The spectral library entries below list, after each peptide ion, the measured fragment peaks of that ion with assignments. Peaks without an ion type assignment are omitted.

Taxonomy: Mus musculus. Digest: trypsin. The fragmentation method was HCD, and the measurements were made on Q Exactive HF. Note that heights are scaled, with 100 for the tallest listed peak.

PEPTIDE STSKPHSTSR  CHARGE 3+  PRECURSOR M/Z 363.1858
158.092	6	y1-NH3
161.091	33	a2
171.077	9	b2-H2O
175.118	27	y1
189.086	13	b2
245.123	5	y2-NH3
262.150	6	y2
285.143	11	y5-H2O 2+
294.146	35	y5 2+
333.668	22	y6-H2O 2+
342.673	62	y6 2+
406.720	8	y7 2+
432.219	11	y4-H2O
450.230	83	y4
500.759	4	y9 2+
587.287	31	y5
666.331	8	y6-H2O
684.339	100	y6
Reliability: 0.99

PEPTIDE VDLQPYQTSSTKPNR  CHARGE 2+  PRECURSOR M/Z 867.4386
175.119	22	y1
215.102	20	b2
233.127	6	internal PY-CO
242.148	21	internal LQ
261.121	5	internal PY
328.186	21	b3
386.212	28	y3
389.182	7	internal QPY
639.820	27	y11 2+
789.413	6	y7
890.465	29	y8
1018.528	6	y9
1181.609	7	y10
1260.613	6	y11-H2O
1278.639	100	y11
Reliability: 0.99

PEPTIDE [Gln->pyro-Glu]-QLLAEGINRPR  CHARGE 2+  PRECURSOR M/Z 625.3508
157.133	19	internal LA-CO
175.118	86	y1
185.127	8	internal LA
197.128	20	a2
201.086	33	internal AE
255.144	10	y2-NH3
272.170	80	y2
310.211	21	a3
338.206	100	b3
356.712	80	y6 2+
409.244	45	b4
411.245	9	y3-NH3
421.236	12	y7 2+
456.752	7	y8 2+
525.290	37	y4-NH3
695.392	65	y6-NH3
712.416	9	y6
824.433	41	y7-NH3
841.453	6	y7
895.475	34	y8-NH3
912.500	11	y8
978.531	21	b9
Reliability: 0.99

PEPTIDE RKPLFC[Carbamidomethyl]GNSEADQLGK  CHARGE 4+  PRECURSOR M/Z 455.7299
120.081	100	Imm-F
129.102	33	y1-H2O
130.086	15	y1-NH3
133.043	6	Imm-C(cam)
147.112	26	y1
186.123	3	y2-H2O
204.134	14	y2
285.202	2	b2
315.128	6	internal ADQ
317.217	8	y3
428.251	6	y4-NH3
445.276	3	y4
487.254	2	b8 2+
530.770	5	b9 2+
560.301	10	y5
631.339	11	y6
642.406	4	b5
Reliability: 0.99

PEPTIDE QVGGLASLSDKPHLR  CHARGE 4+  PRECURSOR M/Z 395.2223
158.092	14	y1-NH3
175.118	75	y1
200.139	15	a2
211.107	8	b2-NH3
228.133	14	b2
268.129	8	b3-NH3
271.174	11	y2-NH3
288.202	19	y2
324.165	17	b4-H2O
325.146	17	b4-NH3
325.708	12	y5 2+
425.258	11	y3
426.735	26	y7 2+
437.251	17	b5-H2O
455.259	10	b5
483.278	11	y8 2+
522.313	100	y4
526.792	9	y9 2+
650.407	19	y5
852.457	13	y7
Reliability: 0.99